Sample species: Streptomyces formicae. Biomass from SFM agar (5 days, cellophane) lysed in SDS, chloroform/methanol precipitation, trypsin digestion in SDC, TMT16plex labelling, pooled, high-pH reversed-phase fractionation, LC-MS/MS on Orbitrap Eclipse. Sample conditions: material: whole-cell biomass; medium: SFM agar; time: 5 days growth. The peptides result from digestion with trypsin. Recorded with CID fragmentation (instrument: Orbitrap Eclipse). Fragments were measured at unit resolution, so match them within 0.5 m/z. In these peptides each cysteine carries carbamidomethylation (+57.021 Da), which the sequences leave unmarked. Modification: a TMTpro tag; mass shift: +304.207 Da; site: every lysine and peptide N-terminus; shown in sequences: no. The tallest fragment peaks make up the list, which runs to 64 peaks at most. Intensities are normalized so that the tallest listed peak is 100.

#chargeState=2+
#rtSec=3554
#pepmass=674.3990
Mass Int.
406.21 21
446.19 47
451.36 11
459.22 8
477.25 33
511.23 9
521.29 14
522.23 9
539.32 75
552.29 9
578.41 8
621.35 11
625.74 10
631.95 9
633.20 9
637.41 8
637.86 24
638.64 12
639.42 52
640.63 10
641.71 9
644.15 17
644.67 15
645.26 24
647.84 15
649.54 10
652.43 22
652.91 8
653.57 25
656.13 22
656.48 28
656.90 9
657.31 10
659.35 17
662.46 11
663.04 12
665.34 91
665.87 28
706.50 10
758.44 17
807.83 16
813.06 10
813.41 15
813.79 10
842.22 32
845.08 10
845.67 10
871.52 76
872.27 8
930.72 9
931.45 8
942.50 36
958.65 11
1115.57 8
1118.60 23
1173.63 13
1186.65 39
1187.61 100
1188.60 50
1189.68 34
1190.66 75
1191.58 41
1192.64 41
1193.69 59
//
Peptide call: TAPALLSSGAR
ID confidence: 99%
Mods: only the fixed ones; Molecular formula: C52[13C]7H103N15[15N]2O18; Explained intensity: 22%; Cleavages seen: 5 of 10; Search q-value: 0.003; Protein's organism: Streptomyces formicae
Annotated peaks:
b1 406.21
b2-H2O or y5-H2O 459.22
y5 or b2 477.25
b4 645.26
precursor-H2O++ 665.34
b5 758.44
y9 or b6 871.52
y10 942.50
b7 958.65
b10 1173.63